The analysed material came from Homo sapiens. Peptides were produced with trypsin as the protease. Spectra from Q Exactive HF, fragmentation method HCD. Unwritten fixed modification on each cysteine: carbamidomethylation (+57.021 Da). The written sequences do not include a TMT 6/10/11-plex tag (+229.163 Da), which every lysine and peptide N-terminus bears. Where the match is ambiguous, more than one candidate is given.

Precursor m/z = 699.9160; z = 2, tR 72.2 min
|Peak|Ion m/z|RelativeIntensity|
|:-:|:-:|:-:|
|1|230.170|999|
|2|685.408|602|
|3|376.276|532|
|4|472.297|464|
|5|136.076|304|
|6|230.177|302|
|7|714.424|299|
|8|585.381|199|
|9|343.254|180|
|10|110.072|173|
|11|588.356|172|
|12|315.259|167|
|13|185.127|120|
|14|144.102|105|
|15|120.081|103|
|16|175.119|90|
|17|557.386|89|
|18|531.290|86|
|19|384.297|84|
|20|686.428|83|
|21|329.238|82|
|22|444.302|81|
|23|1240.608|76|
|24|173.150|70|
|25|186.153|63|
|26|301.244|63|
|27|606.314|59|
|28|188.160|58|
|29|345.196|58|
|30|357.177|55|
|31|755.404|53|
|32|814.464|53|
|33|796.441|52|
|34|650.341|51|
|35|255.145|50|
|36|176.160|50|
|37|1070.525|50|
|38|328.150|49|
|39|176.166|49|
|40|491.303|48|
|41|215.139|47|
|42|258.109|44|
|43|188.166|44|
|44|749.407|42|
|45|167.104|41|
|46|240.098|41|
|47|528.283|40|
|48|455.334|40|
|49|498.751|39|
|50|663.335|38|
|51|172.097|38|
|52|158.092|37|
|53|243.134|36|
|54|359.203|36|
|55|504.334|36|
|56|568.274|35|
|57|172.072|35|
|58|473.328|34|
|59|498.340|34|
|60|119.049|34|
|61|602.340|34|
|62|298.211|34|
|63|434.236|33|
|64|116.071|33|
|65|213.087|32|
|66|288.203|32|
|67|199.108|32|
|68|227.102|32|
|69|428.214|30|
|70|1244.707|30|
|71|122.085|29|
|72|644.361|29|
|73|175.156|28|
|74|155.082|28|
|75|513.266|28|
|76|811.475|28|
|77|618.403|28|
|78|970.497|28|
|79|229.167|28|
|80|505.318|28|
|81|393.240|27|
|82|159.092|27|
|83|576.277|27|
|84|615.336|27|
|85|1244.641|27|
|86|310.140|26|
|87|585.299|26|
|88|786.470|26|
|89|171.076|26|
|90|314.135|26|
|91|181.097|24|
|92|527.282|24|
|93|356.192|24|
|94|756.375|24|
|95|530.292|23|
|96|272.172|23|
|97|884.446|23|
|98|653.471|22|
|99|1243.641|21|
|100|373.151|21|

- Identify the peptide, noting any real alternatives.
  IELEPPDK
Est. probability: 99%

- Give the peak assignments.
  whole tag 230.17, y4 685.41, y1 376.28, b2 472.30, b4 714.42, b3 585.38, b1 343.25, y3 588.36, a1 315.26, a3 557.39, a4 686.43, a2 444.30, y5-H2O 796.44, y2 491.30, b5 811.48, internal-PPD 310.14

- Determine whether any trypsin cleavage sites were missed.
  None present.